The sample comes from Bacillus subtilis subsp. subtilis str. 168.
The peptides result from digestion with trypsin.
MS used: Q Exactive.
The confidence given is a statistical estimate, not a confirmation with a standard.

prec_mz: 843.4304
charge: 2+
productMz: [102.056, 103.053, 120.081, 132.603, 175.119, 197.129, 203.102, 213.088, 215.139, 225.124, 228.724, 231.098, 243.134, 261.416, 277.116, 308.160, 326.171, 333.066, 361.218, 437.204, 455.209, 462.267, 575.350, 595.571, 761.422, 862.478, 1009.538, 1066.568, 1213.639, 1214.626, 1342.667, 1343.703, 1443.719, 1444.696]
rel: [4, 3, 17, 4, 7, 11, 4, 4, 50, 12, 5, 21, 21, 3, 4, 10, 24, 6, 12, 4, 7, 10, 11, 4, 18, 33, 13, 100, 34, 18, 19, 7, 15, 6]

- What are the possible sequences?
  ELTEFGFTWLTSVR
Posterior probability: 99%

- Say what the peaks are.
  102.06 → a1+
120.08 → Imm-F
175.12 → y1+
203.10 → internal TE-CO
213.09 → internal TE-H2O
215.14 → a2+
225.12 → b2-H2O+
231.10 → internal TE
243.13 → b2+
277.12 → internal EF
326.17 → b3-H2O+
361.22 → y3+
455.21 → b4-H2O+
462.27 → y4+
575.35 → y5+
761.42 → y6+
862.48 → y7+
1009.54 → y8+
1066.57 → y9+
1213.64 → y10+
1342.67 → y11+
1443.72 → y12+

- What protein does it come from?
  Uncharacterized protein YvbH (yvbH, O32245), residues 173 to 186.

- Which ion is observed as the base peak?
  The identity of the m/z 1066.568 peak is y9+: the last 9 residues (GFTWLTSVR), charge 1+.

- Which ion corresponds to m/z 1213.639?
  Peak at m/z 1213.639, assigned y10+: the last 10 residues (FGFTWLTSVR), charge 1+.

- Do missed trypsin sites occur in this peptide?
  No site was missed.